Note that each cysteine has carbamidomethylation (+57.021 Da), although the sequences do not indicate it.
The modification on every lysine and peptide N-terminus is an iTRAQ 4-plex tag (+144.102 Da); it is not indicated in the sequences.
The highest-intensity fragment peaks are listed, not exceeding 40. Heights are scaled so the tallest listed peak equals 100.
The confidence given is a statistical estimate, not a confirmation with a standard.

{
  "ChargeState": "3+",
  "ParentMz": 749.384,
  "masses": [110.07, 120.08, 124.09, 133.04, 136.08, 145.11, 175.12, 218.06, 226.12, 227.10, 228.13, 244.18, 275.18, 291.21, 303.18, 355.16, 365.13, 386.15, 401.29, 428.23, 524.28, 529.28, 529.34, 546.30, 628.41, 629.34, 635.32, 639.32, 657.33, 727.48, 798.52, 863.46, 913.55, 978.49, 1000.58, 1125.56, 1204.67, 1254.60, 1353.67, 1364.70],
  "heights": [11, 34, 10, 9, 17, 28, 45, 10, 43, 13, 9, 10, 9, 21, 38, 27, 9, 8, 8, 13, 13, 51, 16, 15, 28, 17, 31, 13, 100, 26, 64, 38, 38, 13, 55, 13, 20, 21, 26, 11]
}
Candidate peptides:
  GTPEQPQCGFSN[Deamidated]AVVQILR (confidence 0.99)
PTMs: deamidation on N12 | Calculated mass: 2245.1283 Da | Explained intensity: 74% | Bonds covered: 13 of 18 | From protein: Glutaredoxin-related protein 5, mitochondrial (Glrx5, Q80Y14) | Taxon: Mus musculus | Precursor neutral mass: 2245.130 Da
Ions assigned:
175.12,y1
401.29,y3
529.34,y4
628.41,y5
727.48,y6
798.52,y7
913.55,y8
1000.58,y9
1204.67,y11
1364.70,y12
303.18,b2
529.28,b4
657.33,b5
639.32,b5-H2O
275.18,a2
629.34,a5
218.06,internal CG
226.12,internal QP
227.10,internal PE
228.13,internal VQ
355.16,internal PEQ
365.13,internal CGF
386.15,internal PQC
120.08,Imm-F
133.04,Imm-C(cam)
145.11,whole tag

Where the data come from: Sampled organism(s): Mus musculus. Sample conditions: material: sperm; itraq mix: Cmtm4 knockout and wild type. For digestion, trypsin was used. The spectra were recorded on Q Exactive.